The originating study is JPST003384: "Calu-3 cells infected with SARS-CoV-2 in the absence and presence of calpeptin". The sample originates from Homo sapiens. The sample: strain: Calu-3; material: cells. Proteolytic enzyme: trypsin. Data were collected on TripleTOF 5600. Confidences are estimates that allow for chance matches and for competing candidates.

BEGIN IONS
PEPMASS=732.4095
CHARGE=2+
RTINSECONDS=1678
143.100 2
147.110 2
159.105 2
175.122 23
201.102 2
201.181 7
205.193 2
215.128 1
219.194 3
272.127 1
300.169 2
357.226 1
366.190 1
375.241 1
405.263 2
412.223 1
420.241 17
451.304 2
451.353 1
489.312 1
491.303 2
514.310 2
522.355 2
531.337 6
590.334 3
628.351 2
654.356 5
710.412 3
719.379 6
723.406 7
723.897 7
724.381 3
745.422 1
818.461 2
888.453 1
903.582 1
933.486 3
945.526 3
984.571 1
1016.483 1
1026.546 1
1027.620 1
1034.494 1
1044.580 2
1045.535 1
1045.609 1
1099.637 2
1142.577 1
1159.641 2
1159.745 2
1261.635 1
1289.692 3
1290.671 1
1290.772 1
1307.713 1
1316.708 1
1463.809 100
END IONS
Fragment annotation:
y(1) +R: 175.12
y(4) +TVR: 531.34
y(6) +VD: 745.42
y(8) +AE: 945.53
y(9) +V: 1044.58
b(1) +(+304.21)-D: 420.24
b(3) +VA: 590.33
b(4) +E: 719.38
b(5) +V: 818.46
b(6) +D: 933.49
b(9) +TVR: 1289.69
y(4)-NH3: 514.31
y(5)-H2O: 628.35
a(2): 491.30
parent-H2O^2+: 723.41
parent-NH3^2+: 723.90
parent: 1463.81
internal-TVR: 357.23
Call: (+304.21)-DVAEVDTVRR 0.99
Modified residues: an iTRAQ 8-plex tag on the N-terminus; Explained intensity: 73%; Backbone bonds with an ion: 7 of 9; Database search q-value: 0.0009; Protein: Plectin (PLEC, Q15149); Taxon: Homo sapiens; Neutral mass: 1462.804 Da